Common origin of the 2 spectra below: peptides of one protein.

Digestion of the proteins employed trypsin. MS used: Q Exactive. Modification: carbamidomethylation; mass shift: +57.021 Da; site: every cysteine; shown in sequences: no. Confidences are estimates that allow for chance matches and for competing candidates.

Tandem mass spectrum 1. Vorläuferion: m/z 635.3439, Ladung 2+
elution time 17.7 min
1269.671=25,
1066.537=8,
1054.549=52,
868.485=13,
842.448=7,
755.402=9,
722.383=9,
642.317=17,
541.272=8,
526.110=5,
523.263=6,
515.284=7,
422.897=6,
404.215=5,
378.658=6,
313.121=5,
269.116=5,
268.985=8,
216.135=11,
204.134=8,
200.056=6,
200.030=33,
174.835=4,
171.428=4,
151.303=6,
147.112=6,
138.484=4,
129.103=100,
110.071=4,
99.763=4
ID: SKGEIITHAEGK [99%]
Annotated peaks: 147.11 -> y1+; 204.13 -> y2+; 404.22 -> y4+; 541.27 -> y5+; 642.32 -> y6+; 755.40 -> y7+; 868.49 -> y8+; 1054.55 -> y10+; 216.14 -> b2+; 515.28 -> b5+; 1066.54 -> b10+; 129.10 -> y1-H2O+; 523.26 -> y5-H2O+; 1269.67 -> parent+; 110.07 -> imm H

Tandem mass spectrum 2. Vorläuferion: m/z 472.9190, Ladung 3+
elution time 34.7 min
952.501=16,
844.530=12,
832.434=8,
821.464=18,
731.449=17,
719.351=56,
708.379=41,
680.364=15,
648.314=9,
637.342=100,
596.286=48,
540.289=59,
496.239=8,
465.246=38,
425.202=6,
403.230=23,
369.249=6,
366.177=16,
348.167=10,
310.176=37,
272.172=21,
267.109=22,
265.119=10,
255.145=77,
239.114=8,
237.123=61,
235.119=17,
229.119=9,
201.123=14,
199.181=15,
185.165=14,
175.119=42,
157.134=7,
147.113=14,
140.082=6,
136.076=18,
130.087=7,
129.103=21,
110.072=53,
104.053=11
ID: HEVVMIAPHIDR [99%]
Annotated peaks: 175.12 -> y1+; 403.23 -> y3+; 540.29 -> y4+; 637.34 -> y5+; 708.38 -> y6+; 821.46 -> y7+; 952.50 -> y8+; 267.11 -> b2+; 366.18 -> b3+; 465.25 -> b4+; 596.29 -> b5+; 348.17 -> b3-H2O+; 239.11 -> a2+; 201.12 -> internal EV-CO; 229.12 -> internal EV; 235.12 -> internal PH; 104.05 -> imm M; 110.07 -> imm H

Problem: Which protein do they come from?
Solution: 5'-nucleotidase SurE (surE, A0A0B7GWE1, Treponema phagedenis).

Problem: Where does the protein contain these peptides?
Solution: HEVVMIAPHIDR (27-38), SKGEIITHAEGK (184-195).

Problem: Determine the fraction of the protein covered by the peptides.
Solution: 10% (24 of 246 residues).